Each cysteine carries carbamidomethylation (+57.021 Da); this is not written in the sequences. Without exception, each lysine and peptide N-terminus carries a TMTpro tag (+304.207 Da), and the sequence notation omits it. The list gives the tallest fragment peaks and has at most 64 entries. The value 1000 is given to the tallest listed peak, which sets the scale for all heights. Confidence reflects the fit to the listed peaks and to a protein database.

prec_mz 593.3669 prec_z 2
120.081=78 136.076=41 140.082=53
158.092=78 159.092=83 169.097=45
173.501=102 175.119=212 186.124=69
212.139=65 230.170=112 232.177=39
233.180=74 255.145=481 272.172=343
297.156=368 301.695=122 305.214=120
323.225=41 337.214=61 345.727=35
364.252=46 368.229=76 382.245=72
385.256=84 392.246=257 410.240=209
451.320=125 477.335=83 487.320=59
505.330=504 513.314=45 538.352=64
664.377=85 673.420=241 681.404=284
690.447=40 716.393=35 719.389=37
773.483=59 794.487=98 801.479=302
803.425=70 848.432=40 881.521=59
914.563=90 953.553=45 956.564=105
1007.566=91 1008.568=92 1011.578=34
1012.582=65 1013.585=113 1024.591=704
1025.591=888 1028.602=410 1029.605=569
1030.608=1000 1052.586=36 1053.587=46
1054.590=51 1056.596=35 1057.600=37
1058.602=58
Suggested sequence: SLPAQIPR (about even); SLPAIQPR (less likely)
These differ by one swap of neighbours.
Precursor neutral mass: 1184.719 Da
Fragment annotation under the best match: 175.119 (y1) | 272.172 (y2) | 385.256 (y3) | 513.314 (y4) | 681.404 (y6) | 794.487 (y7) | 392.246 (b1) | 505.330 (b2) | 673.420 (b4) | 801.479 (b5) | 914.563 (b6) | 158.092 (y1-NH3) | 255.145 (y2-NH3) | 368.229 (y3-NH3) | 664.377 (y6-NH3) | 487.320 (b2-H2O) | 364.252 (a1) | 477.335 (a2) | 773.483 (a5) | 297.156 (PAQ internal) | 410.240 (LPAQ internal) | 305.214 (intact tag)

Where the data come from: Sample source (organism): Rattus norvegicus. Sample details: material: whole brain. Peptides were generated by digestion with trypsin. Recorded with HCD fragmentation (instrument: Orbitrap Fusion).